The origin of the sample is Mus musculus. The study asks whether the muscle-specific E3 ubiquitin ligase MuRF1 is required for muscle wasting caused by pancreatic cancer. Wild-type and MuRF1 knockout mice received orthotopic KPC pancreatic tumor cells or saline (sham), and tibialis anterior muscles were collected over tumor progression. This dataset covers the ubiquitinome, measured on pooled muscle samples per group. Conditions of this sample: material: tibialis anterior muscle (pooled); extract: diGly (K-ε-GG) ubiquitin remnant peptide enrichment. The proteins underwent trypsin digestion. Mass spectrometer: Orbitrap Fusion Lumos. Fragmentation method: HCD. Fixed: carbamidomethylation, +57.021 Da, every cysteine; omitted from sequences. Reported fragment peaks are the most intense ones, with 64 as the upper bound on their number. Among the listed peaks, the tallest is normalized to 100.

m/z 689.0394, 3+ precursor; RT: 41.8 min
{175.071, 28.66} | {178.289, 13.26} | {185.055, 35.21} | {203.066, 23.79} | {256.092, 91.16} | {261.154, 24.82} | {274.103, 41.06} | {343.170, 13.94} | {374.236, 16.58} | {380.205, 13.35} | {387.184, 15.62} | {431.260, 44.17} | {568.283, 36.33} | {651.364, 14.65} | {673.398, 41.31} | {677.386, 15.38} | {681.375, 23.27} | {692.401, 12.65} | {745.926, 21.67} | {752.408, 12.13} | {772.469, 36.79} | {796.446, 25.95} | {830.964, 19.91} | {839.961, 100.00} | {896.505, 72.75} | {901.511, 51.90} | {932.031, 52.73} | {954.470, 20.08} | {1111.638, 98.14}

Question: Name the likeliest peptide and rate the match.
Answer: DSALSTHK[+114.0429]PIEVK[+114.0429]GLGGK
Reliability: high

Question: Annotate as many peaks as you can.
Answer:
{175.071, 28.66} a2 | {178.289, 13.26} unknown | {185.055, 35.21} b2-H2O | {203.066, 23.79} b2 | {256.092, 91.16} b3-H2O | {261.154, 24.82} y3 | {274.103, 41.06} b3 | {343.170, 13.94} unknown | {374.236, 16.58} y4 | {380.205, 13.35} internal HK[+114.0429] | {387.184, 15.62} b4 | {431.260, 44.17} y5 | {568.283, 36.33} internal STHK[+114.0429] | {651.364, 14.65} unknown | {673.398, 41.31} y6 | {677.386, 15.38} y11²⁺ | {681.375, 23.27} unknown | {692.401, 12.65} unknown | {745.926, 21.67} y12²⁺ | {752.408, 12.13} unknown | {772.469, 36.79} y7 | {796.446, 25.95} y13²⁺ | {830.964, 19.91} y14-H2O²⁺ | {839.961, 100.00} y14²⁺ | {896.505, 72.75} y15²⁺ | {901.511, 51.90} y8 | {932.031, 52.73} y16²⁺ | {954.470, 20.08} b8 | {1111.638, 98.14} y10

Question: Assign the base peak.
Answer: That's y14²⁺ at m/z 839.961, in other words the last 14 residues (STHKPIEVKGLGGK), charge 2+.